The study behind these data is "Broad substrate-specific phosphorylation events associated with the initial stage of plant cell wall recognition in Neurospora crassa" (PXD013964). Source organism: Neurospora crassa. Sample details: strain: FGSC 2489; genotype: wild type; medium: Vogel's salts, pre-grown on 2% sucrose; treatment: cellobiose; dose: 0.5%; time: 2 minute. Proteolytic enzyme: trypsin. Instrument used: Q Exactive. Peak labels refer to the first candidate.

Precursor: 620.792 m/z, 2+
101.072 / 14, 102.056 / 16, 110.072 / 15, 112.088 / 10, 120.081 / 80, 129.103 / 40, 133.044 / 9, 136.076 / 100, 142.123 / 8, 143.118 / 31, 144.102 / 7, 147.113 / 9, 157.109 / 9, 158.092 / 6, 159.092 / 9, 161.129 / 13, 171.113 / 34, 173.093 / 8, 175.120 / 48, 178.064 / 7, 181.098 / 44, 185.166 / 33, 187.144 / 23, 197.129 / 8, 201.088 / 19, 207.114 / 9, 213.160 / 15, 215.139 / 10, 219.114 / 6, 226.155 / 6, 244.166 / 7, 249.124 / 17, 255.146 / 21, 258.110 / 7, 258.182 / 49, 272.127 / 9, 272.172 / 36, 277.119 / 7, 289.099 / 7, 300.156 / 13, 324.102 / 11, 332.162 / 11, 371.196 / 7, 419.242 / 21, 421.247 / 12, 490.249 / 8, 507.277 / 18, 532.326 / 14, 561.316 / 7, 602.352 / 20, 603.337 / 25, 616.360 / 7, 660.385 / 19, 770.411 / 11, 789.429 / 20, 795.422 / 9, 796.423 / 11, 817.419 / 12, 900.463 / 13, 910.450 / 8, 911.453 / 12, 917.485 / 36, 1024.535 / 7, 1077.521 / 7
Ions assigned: 175.120: y1 +R, 272.172: y2 +P, 419.242: y3 +F, 532.326: y4 +L, 660.385: y5 +Q, 789.429: y6 +E, 917.485: y7 +Q, 1077.521: y8 +C(cam), 324.102: b2 +YC(cam), 157.109: y1-H2O, 158.092: y1-NH3, 255.146: y2-NH3, 900.463: y7-NH3, 371.196: EQL internal, 101.072: immonium Q, 102.056: immonium E, 112.088: immonium R-NH3, 120.081: immonium F, 133.044: immonium C(cam), 136.076: immonium Y
Likeliest peptide: YC(cam)QEQLFPR - very high
Modified residues: carbamidomethylation on C2; Chemical formula: C55H81N15O16S; Matched intensity: 43%; Bonds covered: 8 of 8; Protein's organism: Neurospora crassa; Observed mass: 1239.569 Da